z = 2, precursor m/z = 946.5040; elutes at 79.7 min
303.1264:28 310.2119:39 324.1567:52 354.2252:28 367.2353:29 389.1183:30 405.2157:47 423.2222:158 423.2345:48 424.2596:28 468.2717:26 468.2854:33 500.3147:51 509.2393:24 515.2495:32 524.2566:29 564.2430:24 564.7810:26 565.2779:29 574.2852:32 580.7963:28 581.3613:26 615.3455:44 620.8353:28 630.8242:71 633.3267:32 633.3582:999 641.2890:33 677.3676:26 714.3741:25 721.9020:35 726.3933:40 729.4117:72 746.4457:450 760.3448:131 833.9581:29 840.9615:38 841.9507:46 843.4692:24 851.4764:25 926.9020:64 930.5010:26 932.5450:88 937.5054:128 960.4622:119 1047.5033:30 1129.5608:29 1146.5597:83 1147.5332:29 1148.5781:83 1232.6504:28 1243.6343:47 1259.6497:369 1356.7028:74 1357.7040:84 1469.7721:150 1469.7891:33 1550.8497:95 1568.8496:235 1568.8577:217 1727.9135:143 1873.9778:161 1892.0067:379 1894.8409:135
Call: TADEKNTSLSVLPIVGTF
Certainty: 90%
Modified residues: none; Chemical formula: C84H138N20O29; Monoisotopic mass: 1890.9939 Da; Precursor mass error: -0.2 ppm; Bond coverage: 8 of 17; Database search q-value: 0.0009; Neutral mass: 1890.993 Da
Marked peaks: 310.2119 internal VLP; 324.1567 y3; 367.2353 internal PIVG; 405.2157 y4-H2O; 423.2222 y4; 468.2854 internal PIVGT; 515.2495 b10-H2O(2+); 524.2566 b10(2+); 564.7810 b11-H2O(2+); 565.2779 b11-NH3(2+); 615.3455 y6-H2O; 633.3582 y6; 641.2890 b6-H2O; 726.3933 b14-H2O(2+); 729.4117 y14-H2O(2+); 746.4457 y7; 760.3448 b7; 932.5450 y9; 937.5054 parent-H2O(2+); 960.4622 b9; 1047.5033 b10; 1146.5597 b11; 1259.6497 b12; 1356.7028 b13; 1357.7040 b13+i; 1469.7891 b14; 1550.8497 b15-H2O; 1568.8496 b15; 1892.0067 parent

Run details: Sample: Flavobacterium johnsoniae. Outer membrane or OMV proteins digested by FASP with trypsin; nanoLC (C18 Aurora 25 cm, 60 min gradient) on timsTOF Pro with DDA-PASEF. Sample conditions: medium: CYE medium. The proteins underwent trypsin digestion. Measurements were performed with timsTOF Pro as the instrument.